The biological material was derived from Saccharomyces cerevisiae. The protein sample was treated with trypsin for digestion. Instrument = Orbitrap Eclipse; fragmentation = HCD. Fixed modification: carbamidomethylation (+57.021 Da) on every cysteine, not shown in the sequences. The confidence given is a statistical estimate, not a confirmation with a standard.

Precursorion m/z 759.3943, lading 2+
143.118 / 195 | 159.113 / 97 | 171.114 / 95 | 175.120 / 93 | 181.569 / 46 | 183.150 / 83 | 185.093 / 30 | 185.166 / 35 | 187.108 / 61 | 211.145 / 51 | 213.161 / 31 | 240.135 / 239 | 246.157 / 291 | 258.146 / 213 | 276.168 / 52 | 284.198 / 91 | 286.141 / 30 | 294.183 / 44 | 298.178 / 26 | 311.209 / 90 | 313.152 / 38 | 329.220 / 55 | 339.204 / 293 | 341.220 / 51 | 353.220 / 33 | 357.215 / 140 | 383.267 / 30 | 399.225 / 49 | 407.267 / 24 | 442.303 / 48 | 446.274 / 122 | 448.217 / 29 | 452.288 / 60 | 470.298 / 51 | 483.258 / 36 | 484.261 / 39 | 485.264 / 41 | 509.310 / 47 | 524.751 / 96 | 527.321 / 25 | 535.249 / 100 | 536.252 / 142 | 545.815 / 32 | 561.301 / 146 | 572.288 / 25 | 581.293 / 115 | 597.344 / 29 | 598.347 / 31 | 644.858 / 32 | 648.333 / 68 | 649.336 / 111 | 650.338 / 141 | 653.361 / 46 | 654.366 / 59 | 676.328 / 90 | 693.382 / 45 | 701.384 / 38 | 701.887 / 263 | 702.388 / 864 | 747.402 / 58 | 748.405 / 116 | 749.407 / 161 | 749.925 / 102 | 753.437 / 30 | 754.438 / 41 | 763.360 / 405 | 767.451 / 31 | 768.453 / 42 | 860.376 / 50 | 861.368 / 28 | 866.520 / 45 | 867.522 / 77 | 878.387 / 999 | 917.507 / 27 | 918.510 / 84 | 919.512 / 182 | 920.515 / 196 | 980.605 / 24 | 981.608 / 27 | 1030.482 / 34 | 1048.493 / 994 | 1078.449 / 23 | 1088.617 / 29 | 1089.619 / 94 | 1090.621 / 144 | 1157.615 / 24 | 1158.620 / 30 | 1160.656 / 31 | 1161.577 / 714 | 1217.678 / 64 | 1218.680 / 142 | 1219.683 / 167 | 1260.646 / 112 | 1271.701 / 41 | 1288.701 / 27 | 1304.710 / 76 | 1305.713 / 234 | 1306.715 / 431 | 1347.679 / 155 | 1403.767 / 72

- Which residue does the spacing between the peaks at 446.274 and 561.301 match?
  It works out to 115.027, which fits aspartate (D) (residue mass 115.027).

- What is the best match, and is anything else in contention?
  GISVLK[Acetyl]DSDDK[Acetyl]TR 0.90

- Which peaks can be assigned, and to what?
  878.387 (y7) | 1048.493 (y8) | 1161.577 (y9) | 763.360 (y6) | 339.204 (b4-H2O) | 240.135 (b3-H2O) | 258.146 (b3) | 143.118 (a2) | 1347.679 (y11) | 561.301 (y4) | 357.215 (b4) | 446.274 (y3) | 581.293 (y9²⁺) | 1260.646 (y10) | 159.113 (SV-CO internal) | 524.751 (y8²⁺) | 171.114 (b2) | 175.120 (y1) | 284.198 (LK[Acetyl] internal) | 676.328 (y5) | 187.108 (SV internal) | 452.288 (b5-H2O) | 329.220 (a4) | 276.168 (y2) | 470.298 (b5) | 860.376 (y7-H2O) | 399.225 (LK[Acetyl]D internal) | 442.303 (a5) | 185.166 (VL-CO internal) | 1030.482 (y8-H2O) | 213.161 (VL internal) | 286.141 (K[Acetyl]D internal) | 383.267 (VLK[Acetyl] internal) | 861.368 (y7-NH3) | 572.288 (y9-H2O²⁺)

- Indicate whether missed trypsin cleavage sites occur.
  The peptide contains none.

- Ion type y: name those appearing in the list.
  y1, y2, y3, y4, y5, y6, y7, y8, y9, y10 and y11.